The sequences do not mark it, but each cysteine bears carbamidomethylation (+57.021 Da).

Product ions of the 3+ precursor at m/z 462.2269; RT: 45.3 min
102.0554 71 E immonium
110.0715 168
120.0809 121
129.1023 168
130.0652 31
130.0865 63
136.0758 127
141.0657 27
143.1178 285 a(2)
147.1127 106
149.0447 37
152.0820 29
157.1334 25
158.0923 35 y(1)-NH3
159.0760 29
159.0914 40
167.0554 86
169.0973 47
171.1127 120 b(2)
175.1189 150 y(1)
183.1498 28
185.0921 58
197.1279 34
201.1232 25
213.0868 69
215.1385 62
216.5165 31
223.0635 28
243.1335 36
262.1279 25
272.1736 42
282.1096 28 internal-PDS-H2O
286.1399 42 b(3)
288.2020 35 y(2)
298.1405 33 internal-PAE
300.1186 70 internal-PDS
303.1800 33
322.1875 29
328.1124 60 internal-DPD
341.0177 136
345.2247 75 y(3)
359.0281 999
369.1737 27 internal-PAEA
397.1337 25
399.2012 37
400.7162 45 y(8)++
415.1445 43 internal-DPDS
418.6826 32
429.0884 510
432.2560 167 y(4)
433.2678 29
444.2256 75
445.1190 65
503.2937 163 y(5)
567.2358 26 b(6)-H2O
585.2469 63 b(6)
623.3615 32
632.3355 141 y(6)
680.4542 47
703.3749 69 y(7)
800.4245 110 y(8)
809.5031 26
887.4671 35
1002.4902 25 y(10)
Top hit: AVDPDSPAEASGLR
Probability correct: 0.99
Modifications: none; Error: -3.0 ppm; Intensity explained: 34%; Bond coverage: 11 of 13; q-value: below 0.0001; Species: Mus musculus; Observed mass: 1383.659 Da; Order taken from the database: A1-V2, D5-S6

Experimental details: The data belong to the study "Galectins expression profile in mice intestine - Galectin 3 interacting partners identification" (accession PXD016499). The biological source of the sample is Mus musculus. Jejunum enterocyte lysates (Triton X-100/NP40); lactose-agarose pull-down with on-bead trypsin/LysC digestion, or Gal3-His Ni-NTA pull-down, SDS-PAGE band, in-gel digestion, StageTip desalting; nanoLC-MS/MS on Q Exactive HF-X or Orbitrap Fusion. Sample details: strain: C57BL/6; material: jejunum enterocytes. Enzyme used for proteolysis: trypsin. The peptide ions were fragmented by HCD.